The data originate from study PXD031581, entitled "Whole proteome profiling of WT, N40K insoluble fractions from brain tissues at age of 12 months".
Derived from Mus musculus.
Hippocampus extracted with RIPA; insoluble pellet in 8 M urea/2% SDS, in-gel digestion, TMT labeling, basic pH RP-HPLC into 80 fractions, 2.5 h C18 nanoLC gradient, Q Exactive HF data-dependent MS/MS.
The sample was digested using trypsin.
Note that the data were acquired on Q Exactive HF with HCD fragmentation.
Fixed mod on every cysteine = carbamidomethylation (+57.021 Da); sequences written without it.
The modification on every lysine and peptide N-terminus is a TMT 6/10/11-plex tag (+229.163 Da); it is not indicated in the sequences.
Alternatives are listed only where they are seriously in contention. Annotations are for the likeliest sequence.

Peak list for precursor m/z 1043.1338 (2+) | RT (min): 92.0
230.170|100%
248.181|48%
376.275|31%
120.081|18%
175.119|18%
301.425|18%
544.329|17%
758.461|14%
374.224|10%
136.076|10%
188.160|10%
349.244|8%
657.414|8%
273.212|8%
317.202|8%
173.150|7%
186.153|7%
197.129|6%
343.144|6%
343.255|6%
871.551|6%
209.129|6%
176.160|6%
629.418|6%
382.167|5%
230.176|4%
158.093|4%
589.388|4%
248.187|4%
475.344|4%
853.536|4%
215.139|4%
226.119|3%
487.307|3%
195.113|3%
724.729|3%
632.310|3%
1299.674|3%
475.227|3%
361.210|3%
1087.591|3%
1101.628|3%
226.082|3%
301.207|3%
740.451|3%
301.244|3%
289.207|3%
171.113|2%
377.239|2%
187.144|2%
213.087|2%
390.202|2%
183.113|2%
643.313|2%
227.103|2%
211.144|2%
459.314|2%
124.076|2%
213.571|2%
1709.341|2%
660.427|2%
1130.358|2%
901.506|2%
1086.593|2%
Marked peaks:
ion	m/z
cleaved tag	230.170
a1	289.207
b1	317.202
PMN internal	343.144
b2	374.224
y1	376.275
a3	459.314
y2	475.344
b3	487.307
b4	544.329
y3	589.388
a5	629.418
b5	657.414
y4	660.427
b6-H2O	740.451
b6	758.461
b7-H2O	853.536
b7	871.551
y8	1101.628
Best match: SGLGITIIPMNVANVK
Reliability: 99%
Molecular formula: C88[13C]8H167N21[15N]2O25S; Monoisotopic mass: 2084.2433 Da; Precursor mass error: +4.7 ppm; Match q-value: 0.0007; Protein's organism: Mus musculus; Measured neutral mass: 2084.253 Da; Residues the ladder does not order: P9-V12